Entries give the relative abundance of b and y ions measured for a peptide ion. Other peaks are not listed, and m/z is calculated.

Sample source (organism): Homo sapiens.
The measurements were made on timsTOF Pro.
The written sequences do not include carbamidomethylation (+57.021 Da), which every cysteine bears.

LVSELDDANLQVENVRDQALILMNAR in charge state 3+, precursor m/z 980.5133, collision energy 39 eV
300.1918	795	b3
429.2344	598	b4
491.2395	415	y4
542.3184	272	b5
604.3235	367	y5
650.8613	999	y11++
657.3454	374	b6
700.3956	333	y12++
717.4076	612	y6
772.3723	374	b7
821.9383	707	y14++
830.4917	136	y7
843.4094	673	b8
871.4725	679	y15++
901.5288	320	y8
935.5018	557	y16++
957.4524	482	b9
992.0438	598	y17++
1049.0653	68	y18++
1070.5364	217	b10
1084.5839	347	y19++
1112.0662	863	b20++
1142.0973	693	y20++
1198.5950	313	b11
1199.6108	584	y21++
1256.1528	584	y22++
1297.6635	523	b12
1320.6742	258	y23++
1364.1902	897	y24++

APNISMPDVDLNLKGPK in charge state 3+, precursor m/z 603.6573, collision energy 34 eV
301.1870	980	y3
429.2820	599	y4
483.2562	523	b5
492.2979	742	y9++
542.3661	923	y5
598.3377	951	y11++
614.2966	190	b6
656.4090	695	y6
663.8579	999	y12++
783.4033	314	b15++
826.3763	666	b8
884.5200	628	y8
983.5884	342	y9
1098.6154	685	y10
1195.6681	875	y11
1326.7086	247	y12

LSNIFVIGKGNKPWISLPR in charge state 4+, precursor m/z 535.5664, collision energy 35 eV
272.1717	518	y2
315.1663	414	b3
472.2878	239	y4
585.3719	419	y5
771.4512	410	y6
782.9697	500	y14++
856.5040	40	y15++
868.5040	999	y7
996.5989	171	y8
1110.6418	211	y9
1167.6633	338	y10
1295.7583	117	y11

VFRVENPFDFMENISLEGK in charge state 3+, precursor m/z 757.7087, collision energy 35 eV
247.1441	32	b2
333.1768	429	y3
373.2032	999	b6++
421.7296	195	b7++
533.2930	415	y5
552.7773	530	b9++
626.3115	357	b10++
631.3562	177	b5
646.3770	184	y6
691.8317	400	b11++
745.3992	865	b6
756.3530	310	b12++
760.4199	397	y7
763.8634	314	y13++
889.4625	444	y8
989.5203	126	b8
1020.5031	440	y9
1104.5472	166	b9
1167.5714	227	y10
1251.6157	173	b10

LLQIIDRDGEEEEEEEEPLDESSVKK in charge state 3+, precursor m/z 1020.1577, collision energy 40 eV
355.2340	358	b3
548.3402	171	y5
566.2982	619	y10++
677.3828	179	y6
835.3994	999	b14++
905.4938	544	y8
953.4260	567	y16++
967.5571	246	b8
1002.5466	350	y9
1028.9633	835	b17++
1131.5892	440	y10
1352.6196	604	y23++

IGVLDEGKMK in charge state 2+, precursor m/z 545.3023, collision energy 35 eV
270.1812	388	b3
278.1533	188	y2
406.2483	576	y3
463.2697	288	y4
592.3123	430	y5
707.3392	999	y6
820.4233	316	y7
919.4918	167	y8
943.4918	167	b9
976.5132	405	y9

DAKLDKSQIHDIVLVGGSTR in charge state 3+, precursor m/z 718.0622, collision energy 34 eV
543.2773	967	b5
568.8066	507	b10++
576.3100	729	y6
577.3198	468	y11++
626.3200	674	b11++
671.3723	71	b6
682.8621	999	b12++
689.3940	634	y7
732.3963	611	b13++
788.4625	262	y8
805.4547	587	y15++
862.9681	595	y16++
901.5466	262	y9
919.5101	531	y17++
1153.6324	444	y11

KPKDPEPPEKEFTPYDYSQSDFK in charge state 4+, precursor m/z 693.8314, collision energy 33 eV
348.1898	968	b6++
396.7162	693	b7++
496.2402	506	y4
573.8113	812	b10++
624.2988	462	y5
625.2722	580	y10++
695.3723	524	b6
711.3308	637	y6
762.3907	999	b13++
810.9171	556	b14++
874.3941	319	y7
892.4487	462	b15++
949.9622	668	b16++
989.4211	244	y8
990.9467	487	y16++
1018.5204	575	b9
1039.4731	456	y17++
1152.4844	356	y9
1152.5208	244	y19++
1249.5371	144	y10